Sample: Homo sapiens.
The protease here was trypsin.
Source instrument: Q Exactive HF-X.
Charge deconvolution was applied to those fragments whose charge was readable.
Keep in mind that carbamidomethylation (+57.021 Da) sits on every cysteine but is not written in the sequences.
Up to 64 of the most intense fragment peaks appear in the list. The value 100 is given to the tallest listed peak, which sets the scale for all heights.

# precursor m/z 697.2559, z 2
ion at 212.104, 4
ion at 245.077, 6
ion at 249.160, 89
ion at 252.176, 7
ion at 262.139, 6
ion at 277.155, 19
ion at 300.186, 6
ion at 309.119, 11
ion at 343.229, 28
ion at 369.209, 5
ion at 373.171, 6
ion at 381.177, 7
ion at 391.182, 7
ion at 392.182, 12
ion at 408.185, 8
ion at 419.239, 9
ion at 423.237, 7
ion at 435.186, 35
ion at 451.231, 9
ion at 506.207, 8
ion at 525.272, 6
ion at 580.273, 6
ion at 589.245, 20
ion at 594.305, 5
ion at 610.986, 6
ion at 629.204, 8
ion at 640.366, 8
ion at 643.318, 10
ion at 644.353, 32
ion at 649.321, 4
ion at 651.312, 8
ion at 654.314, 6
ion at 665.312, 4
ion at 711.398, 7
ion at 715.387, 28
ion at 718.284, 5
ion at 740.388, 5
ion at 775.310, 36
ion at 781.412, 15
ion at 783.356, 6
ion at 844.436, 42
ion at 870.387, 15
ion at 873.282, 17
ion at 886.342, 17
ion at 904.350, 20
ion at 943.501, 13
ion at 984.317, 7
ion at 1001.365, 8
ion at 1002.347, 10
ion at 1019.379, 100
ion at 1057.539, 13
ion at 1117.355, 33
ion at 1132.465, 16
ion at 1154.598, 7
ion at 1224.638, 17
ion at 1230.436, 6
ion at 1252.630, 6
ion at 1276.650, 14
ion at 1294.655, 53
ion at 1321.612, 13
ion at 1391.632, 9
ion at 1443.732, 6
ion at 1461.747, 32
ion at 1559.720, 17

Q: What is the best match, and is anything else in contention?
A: YLDEGET[+79.9663]DEDK
Estimated probability: 0.99

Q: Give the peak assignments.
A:
  1019.379 y9-H3PO4+
  249.160 a2+
  775.310 y7-H3PO4+
  1117.355 y9+
  904.350 y8-H3PO4+
  589.245 y5-H3PO4+
  277.155 b2+
  873.282 y7+
  1132.465 y10-H3PO4+
  392.182 b3+
  506.207 y4+
  391.182 y3+
  984.317 y8-H2O+
  262.139 y2+
  1230.436 y10+
  373.171 y3-H2O+
  245.077 internal-DE
  718.284 y6-H3PO4+

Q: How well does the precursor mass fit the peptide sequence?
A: Calculated m/z: 697.2558; error: +0.2 ppm.